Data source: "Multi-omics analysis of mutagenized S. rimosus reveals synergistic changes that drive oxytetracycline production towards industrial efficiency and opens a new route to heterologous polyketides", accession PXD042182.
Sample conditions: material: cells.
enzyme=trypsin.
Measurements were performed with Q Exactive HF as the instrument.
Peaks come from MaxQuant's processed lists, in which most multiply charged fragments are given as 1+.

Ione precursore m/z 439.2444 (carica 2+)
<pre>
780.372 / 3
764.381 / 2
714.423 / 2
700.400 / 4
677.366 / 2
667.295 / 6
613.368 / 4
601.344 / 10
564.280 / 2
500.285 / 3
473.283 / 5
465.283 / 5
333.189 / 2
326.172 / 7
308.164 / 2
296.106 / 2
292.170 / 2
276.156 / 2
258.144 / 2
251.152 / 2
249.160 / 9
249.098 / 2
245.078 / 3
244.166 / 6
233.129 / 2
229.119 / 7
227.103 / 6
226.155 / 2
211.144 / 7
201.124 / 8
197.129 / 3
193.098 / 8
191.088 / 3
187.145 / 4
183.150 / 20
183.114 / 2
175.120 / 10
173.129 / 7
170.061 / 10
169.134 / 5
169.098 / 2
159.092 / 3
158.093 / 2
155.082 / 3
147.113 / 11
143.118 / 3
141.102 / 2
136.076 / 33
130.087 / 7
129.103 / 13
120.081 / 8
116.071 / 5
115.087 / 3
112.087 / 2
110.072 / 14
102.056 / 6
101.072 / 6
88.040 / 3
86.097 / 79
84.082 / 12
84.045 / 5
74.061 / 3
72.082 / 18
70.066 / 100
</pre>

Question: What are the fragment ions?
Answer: 175.120 (y1 +R), 564.280 (y4 +ELM(ox)), 677.366 (y5 +L), 201.124 (b2 +LS), 158.093 (y1-NH3), 500.285 (y4-CH4SO), 613.368 (y5-CH4SO), 700.400 (y6-CH4SO), 183.114 (b2-H2O), 173.129 (a2), 84.045 (immonium E-H2O), 86.097 (immonium L/I), 102.056 (immonium E), 112.087 (immonium R-NH3)

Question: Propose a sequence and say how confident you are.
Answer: LSLELM(ox)R
Match probability: 85%

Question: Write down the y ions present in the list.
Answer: y1, y4 and y5.

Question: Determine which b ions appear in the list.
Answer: b2.